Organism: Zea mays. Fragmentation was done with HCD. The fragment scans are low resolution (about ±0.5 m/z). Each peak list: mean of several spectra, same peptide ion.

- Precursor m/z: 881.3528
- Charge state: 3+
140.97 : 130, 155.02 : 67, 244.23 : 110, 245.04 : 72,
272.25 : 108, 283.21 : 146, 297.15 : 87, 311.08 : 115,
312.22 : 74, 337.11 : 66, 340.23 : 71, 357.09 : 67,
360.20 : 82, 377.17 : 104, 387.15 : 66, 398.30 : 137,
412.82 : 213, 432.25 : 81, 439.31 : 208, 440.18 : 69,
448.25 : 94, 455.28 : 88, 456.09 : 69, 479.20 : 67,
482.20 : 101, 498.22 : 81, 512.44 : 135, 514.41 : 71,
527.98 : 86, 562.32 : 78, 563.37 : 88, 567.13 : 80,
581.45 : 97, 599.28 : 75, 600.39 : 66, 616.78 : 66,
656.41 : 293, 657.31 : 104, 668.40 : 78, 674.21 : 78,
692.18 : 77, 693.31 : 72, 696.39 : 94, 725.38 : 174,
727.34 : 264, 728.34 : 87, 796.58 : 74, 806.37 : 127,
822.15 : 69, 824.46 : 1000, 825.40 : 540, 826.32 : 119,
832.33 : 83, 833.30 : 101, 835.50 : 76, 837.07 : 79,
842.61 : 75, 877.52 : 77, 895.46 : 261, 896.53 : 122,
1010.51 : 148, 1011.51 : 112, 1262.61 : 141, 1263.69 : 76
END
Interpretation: M[Oxidation]YQ[Deamidated]GAGADMGGSGGMDEDAPAGSGGPGPK
Probability: 0.98
PTMs: oxidation on M1 and deamidation on Q3
Monoisotopic mass: 2641.0367 Da
Explained intensity: 57%
Residues whose order the peaks leave open: M1-Y2, G4-A7, D8-E17, P26-G27, P28-K29
What each peak is: y2 = 244.23; y3-H2O or a2 = 283.21; b2 = 311.08; y4 = 398.30; y10^2 = 412.82; b3 = 440.18; y11^2 = 448.25; y5 = 455.28; b4-H2O = 479.20; y6 = 512.44; y7 = 599.28; y8 = 656.41; y8 iso1 = 657.31; a7 = 668.40; b7 = 696.39; y9 = 727.34; y9 iso1 = 728.34; y10-H2O = 806.37; y10 = 824.46; y10 iso1 = 825.40; y11-H2O = 877.52; y11 = 895.46; y11 iso1 = 896.53; y12 = 1010.51; y12 iso1 = 1011.51